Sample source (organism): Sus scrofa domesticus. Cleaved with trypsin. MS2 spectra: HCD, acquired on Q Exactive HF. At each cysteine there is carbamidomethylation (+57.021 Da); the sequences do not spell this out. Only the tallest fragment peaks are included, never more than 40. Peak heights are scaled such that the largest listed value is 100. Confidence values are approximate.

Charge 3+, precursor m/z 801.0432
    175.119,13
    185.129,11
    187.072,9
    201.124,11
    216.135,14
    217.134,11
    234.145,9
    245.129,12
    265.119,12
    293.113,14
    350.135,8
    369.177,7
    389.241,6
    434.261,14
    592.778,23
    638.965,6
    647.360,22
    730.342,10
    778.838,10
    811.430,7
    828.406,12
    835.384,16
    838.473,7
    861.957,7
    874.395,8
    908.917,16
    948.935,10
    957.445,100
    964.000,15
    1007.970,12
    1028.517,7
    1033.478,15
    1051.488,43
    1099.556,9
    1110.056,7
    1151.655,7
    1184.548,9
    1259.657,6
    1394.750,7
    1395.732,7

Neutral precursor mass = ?
Result 2400.108 Da; calc: (m/z − 1.00728) × 3.

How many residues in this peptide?
A total of 20 residues.

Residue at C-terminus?
Arginine, symbol R.

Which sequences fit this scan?
ADISTPFLQEDYMQDSQTRR
Match confidence: 0.99

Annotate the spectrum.
957.445	y15++
1051.488	y17++
592.778	y9++
647.360	y5
835.384	y13++
908.917	y14++
175.119	y1
1007.970	y16++
245.129	int PF
201.124	int IS
217.134	int PF-CO
948.935	y15-NH3++
778.838	y12++
730.342	int PFLQED
187.072	b2
1184.548	y9
369.177	b4-H2O

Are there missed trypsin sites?
1 missed: after R19.

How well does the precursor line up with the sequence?
Theoretical m/z 801.0411; mass error +2.6 ppm.